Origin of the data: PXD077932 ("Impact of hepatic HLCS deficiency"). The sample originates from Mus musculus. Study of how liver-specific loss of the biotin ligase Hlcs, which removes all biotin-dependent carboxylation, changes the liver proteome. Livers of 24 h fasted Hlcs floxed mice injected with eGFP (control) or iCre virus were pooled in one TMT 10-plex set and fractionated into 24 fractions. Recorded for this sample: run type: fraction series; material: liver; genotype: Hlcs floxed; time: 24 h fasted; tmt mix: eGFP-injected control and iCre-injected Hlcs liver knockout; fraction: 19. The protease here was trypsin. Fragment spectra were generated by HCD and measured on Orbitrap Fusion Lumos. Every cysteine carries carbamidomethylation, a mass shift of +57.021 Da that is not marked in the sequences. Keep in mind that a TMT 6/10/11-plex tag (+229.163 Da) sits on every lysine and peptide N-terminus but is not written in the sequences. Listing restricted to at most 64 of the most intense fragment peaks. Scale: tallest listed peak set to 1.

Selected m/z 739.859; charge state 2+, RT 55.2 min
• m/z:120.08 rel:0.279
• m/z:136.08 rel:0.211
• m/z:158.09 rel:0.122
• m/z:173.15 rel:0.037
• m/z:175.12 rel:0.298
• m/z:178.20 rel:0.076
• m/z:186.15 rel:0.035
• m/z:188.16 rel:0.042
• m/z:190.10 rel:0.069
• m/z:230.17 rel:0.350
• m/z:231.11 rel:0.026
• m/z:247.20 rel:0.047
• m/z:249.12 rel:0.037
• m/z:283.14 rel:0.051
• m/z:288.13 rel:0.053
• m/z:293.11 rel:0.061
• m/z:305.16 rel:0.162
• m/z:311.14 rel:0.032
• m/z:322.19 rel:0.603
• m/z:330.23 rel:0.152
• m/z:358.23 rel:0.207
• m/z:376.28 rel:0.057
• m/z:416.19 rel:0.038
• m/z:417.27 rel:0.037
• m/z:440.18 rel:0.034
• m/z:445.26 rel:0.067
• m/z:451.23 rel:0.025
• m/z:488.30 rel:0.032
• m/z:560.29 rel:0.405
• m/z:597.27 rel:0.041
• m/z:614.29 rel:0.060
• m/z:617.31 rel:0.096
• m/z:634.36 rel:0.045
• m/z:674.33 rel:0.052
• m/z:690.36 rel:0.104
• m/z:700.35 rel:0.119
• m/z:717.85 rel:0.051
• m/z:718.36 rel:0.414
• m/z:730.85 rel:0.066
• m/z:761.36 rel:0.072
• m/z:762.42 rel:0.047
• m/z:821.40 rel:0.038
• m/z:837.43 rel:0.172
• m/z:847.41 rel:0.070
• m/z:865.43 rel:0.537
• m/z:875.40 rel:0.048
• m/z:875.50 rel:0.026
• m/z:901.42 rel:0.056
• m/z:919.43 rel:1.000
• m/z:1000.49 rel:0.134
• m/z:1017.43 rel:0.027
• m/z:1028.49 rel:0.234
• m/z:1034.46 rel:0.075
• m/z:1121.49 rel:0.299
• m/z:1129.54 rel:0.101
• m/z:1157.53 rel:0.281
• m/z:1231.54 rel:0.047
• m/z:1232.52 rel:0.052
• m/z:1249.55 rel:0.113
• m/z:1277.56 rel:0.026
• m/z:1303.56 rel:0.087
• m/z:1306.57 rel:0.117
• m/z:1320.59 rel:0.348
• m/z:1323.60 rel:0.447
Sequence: QSN[Deamidated]GTFYEFR [0.99]
Theoretical neutral mass: 1477.7040 Da; Backbone bonds with an ion: 9 of 9; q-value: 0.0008; Measured neutral mass: 1477.703 Da
Annotated peaks:
m/z 175.12: y1
m/z 322.19: y2
m/z 451.23: y3
m/z 614.29: y4
m/z 761.36: y5
m/z 919.43: y7
m/z 1034.46: y8
m/z 1121.49: y9
m/z 358.23: b1
m/z 445.26: b2
m/z 560.29: b3
m/z 617.31: b4
m/z 718.36: b5
m/z 865.43: b6
m/z 1028.49: b7
m/z 1157.53: b8
m/z 158.09: y1-NH3
m/z 305.16: y2-NH3
m/z 597.27: y4-NH3
m/z 901.42: y7-H2O
m/z 1017.43: y8-NH3
m/z 700.35: b5-H2O
m/z 847.41: b6-H2O
m/z 330.23: a1
m/z 417.27: a2
m/z 690.36: a5
m/z 837.43: a6
m/z 1000.49: a7
m/z 1129.54: a8
m/z 730.85: parent-H2O^2
m/z 231.11: internal TF-H2O
m/z 249.12: internal TF
m/z 283.14: internal FY-CO
m/z 293.11: internal YE
m/z 311.14: internal FY
m/z 440.18: internal FYE
m/z 120.08: imm. F
m/z 136.08: imm. Y
m/z 230.17: whole tag